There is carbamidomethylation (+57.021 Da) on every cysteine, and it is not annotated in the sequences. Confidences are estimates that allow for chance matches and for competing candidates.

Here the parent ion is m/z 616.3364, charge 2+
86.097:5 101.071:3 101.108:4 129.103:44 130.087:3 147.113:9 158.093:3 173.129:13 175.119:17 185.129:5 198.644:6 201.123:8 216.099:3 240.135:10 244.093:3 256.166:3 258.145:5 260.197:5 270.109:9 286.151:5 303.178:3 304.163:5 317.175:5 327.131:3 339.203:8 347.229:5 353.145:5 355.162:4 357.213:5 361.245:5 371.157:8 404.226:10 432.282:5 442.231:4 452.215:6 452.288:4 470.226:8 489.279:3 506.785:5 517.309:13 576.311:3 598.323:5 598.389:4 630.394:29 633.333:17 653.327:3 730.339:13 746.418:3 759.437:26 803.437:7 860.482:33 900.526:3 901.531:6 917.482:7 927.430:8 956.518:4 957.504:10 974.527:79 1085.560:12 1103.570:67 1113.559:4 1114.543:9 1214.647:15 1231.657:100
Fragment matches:
- 86.097: imm(L/I)
- 101.071: imm(Q)
- 101.108: a1
- 158.093: y1-NH3
- 175.119: y1
- 216.099: internal NT
- 240.135: b2-H2O
- 244.093: internal EN
- 258.145: b2
- 286.151: y2-NH3
- 303.178: y2
- 355.162: b3-NH3
- 404.226: y3
- 517.309: y4
- 630.394: y5
- 759.437: y6
- 860.482: y7
- 956.518: y8-H2O
- 957.504: y8-NH3
- 974.527: y8
- 1085.560: y9-H2O
- 1103.570: y9
- 1231.657: precursor
ID: KENTELLTQR (confidence 99%)
Modifications: none; Calculated monoisotopic mass: 1230.6568 Da; Precursor mass error: +1.2 ppm; Matched intensity: 60%; Bond coverage: 9 of 9; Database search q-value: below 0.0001; Protein: Aldehyde dehydrogenase (ywdH, A0A0B7GU60); Precursor neutral mass: 1230.658 Da; Order taken from the database: none

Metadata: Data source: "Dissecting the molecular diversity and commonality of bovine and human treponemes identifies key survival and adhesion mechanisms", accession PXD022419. Conditions of this sample: organism: Treponema phagedenis; material: cell pellet. enzyme=trypsin. What were the spectra measured on? Q Exactive.